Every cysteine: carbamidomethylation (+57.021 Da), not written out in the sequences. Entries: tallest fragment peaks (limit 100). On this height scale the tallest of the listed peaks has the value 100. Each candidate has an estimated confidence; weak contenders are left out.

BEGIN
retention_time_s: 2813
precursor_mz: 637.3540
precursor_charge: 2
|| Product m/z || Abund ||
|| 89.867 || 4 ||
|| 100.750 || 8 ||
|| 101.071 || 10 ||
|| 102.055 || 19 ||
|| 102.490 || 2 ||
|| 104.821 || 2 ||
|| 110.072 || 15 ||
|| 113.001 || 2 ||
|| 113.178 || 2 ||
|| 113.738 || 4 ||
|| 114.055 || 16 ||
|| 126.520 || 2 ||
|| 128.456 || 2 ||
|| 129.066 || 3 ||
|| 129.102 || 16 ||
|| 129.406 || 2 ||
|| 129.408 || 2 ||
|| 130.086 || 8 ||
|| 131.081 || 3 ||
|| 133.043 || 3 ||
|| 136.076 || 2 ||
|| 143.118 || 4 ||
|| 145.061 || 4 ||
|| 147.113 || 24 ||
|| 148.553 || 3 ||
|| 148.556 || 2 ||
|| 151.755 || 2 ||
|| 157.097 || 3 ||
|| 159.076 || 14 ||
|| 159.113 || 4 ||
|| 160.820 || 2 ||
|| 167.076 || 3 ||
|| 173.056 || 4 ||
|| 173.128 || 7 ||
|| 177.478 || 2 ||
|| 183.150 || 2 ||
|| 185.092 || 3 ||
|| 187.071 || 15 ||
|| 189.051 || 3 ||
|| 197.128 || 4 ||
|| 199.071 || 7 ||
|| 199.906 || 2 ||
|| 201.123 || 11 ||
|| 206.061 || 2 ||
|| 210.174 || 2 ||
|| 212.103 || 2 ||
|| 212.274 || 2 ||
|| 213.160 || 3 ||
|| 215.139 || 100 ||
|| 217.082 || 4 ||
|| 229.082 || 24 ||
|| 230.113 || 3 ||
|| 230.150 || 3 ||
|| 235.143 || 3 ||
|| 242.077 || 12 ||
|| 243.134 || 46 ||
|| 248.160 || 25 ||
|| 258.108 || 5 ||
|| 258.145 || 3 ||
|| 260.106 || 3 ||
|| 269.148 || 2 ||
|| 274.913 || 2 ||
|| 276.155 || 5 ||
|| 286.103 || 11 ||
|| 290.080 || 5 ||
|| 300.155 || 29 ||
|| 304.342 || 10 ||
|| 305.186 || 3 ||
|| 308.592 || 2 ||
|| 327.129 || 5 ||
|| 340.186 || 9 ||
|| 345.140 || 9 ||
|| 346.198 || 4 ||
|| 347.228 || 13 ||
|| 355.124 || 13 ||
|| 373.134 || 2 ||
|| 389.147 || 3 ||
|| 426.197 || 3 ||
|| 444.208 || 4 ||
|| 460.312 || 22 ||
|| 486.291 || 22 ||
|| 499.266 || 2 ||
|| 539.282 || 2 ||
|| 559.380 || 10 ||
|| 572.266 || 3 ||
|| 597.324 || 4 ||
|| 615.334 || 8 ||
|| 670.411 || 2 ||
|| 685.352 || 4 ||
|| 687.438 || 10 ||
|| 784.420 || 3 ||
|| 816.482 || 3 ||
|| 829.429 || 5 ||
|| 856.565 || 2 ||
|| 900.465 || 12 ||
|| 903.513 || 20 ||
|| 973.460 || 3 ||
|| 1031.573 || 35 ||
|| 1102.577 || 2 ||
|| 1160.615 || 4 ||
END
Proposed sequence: LEGASEQVLVTK 99%
Calculated monoisotopic mass: 1272.6925 Da | Precursor mass error: +0.7 ppm | Backbone bonds with an ion: 11 of 11 | Observed mass: 1272.693 Da
Fragment matches:
215.139 → a2
243.134 → b2
1031.573 → y10
300.155 → b3
248.160 → y2
147.113 → y1
460.312 → y4
903.513 → y8
102.055 → imm(E)
129.102 → y1-H2O
187.071 → internal EG
159.076 → internal AS
347.228 → y3
201.123 → internal VT
101.071 → imm(Q)
687.438 → y6
559.380 → y5
345.140 → internal SEQ
130.086 → y1-NH3
173.128 → internal VT-CO
199.071 → internal SE-H2O
258.108 → internal EQ
327.129 → internal SEQ-H2O
444.208 → internal SEQV
1160.615 → y11
217.082 → internal SE
230.113 → internal EQ-CO
230.150 → y2-H2O
816.482 → y7
129.066 → internal GA
213.160 → internal VL
131.081 → internal AS-CO
670.411 → y6-NH3

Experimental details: Digested with trypsin. Acquired on Q Exactive.